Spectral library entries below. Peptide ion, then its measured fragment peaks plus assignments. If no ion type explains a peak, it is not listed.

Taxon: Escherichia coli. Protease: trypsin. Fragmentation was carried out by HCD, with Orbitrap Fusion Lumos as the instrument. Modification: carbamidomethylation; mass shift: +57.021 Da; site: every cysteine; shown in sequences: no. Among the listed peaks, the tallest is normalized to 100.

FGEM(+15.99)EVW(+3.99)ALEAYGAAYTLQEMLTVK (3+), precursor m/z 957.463
246.182   16 = y2
292.130   11 = internal-AYG
314.172   7 = internal-ALE
347.230   58 = y3
363.168   9 = internal-AYGA
460.315   30 = y4
481.177   7 = b4
504.248   6 = internal-W(+3.99)ALE
591.356   17 = y5
610.220   12 = b5
613.331   6 = y10++
681.294   6 = a6
691.278   7 = b6-H2O
709.289   52 = b6
720.399   29 = y6
794.411   7 = y14++
831.432   6 = y7-NH3
848.458   51 = y7
899.364   15 = b7
951.460   22 = p-H2O+++
952.391   8 = b8-H2O
961.542   51 = y8
970.401   28 = b8
1062.590   94 = y9
1083.485   25 = b9
1207.642   6 = y10-H2O
1212.528   23 = b10
1225.654   100 = y10
1265.557   6 = b11-H2O
1283.566   37 = b11
1296.691   58 = y11
1353.630   10 = y24-NH3++
1367.728   20 = y12
1424.751   53 = y13
1446.630   18 = b12
1503.652   6 = b13
1574.688   9 = b14
1587.814   15 = y14
1645.726   12 = b15
1658.851   6 = y15
Probability correct: 90%

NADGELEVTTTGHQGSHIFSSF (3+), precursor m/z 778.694
158.093   48 = a2
159.077   3 = internal-TG
166.087   4 = y1
169.062   8 = b2-NH3
186.088   60 = b2
187.072   4 = internal-AD
243.135   5 = internal-EL
253.119   6 = y2
283.105   4 = b3-H2O
284.089   6 = b3-NH3
301.116   11 = b3
302.100   7 = internal-DGE
340.152   4 = y3
358.137   6 = b4
470.154   3 = b5-NH3
487.181   11 = b5
487.221   5 = y4
600.265   5 = b6
703.331   3 = y13++
740.682   3 = y21+++
741.016   5 = y21+++ isotope
753.856   12 = y14++
754.357   12 = y14++ isotope
772.693   15 = p-H2O+++
773.026   29 = p-NH3+++
803.390   18 = y15++
828.376   3 = b8
858.906   5 = y16-H2O++
867.911   30 = y16++
881.414   3 = y8
924.453   36 = y17++
988.975   8 = y18++
989.476   14 = y18++ isotope
992.457   3 = y9-NH3
1017.486   46 = y19++
1065.995   9 = y20-H2O++
1075.000   100 = y20++
1110.517   8 = y21++
1203.560   6 = y11
1304.607   6 = y12
1405.655   5 = y13
1506.705   9 = y14
1605.771   4 = y15
Probability correct: 99%